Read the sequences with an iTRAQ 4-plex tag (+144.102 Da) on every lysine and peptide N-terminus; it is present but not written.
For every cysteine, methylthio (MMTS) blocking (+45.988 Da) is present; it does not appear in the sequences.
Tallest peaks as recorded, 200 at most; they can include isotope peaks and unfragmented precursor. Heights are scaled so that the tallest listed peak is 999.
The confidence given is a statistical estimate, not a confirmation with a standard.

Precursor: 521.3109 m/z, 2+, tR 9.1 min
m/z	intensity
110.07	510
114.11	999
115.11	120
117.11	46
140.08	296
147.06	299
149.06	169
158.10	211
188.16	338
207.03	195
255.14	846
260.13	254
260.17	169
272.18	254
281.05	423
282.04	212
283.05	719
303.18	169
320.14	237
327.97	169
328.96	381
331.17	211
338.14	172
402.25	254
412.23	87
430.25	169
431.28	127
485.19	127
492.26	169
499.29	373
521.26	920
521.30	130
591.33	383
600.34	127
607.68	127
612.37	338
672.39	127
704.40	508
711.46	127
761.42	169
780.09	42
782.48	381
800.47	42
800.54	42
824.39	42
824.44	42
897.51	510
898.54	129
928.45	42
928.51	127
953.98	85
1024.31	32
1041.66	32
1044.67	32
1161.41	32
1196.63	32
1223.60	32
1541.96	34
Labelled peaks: y2 (272.18) | y5 (499.29) | y6 (612.37) | y7 (711.46) | y8 (782.48) | b1 (260.13) | b2 (331.17) | b3 (430.25) | b5 (600.34) | y1-NH3 (158.10) | y2-NH3 (255.14) | b3-H2O (412.23) | a2 (303.18) | a3 (402.25) | prec 2+ (521.30) | tag reporter (114.11) | tag reporter (115.11) | tag reporter (117.11)
Best candidate: DAVIGAVPR, 99%
Modifications: only the fixed ones; Molecular formula: C43[13C]3H80N13[15N]O13; Mass error: -2.7 ppm; Intensity explained: 38%; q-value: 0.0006

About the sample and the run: The specimen is from Corchorus olitorius. The sample: run type: fraction series; material: seedling extracellular matrix; extract: CaCl2-extracted cell wall proteins; itraq mix: uninfected control (114), Macrophomina phaseolina infected 24 h (115), 48 h (116), 96 h (117); fraction: SCX fraction 5. Proteolysis was carried out with trypsin. The spectra were recorded on TripleTOF 6600.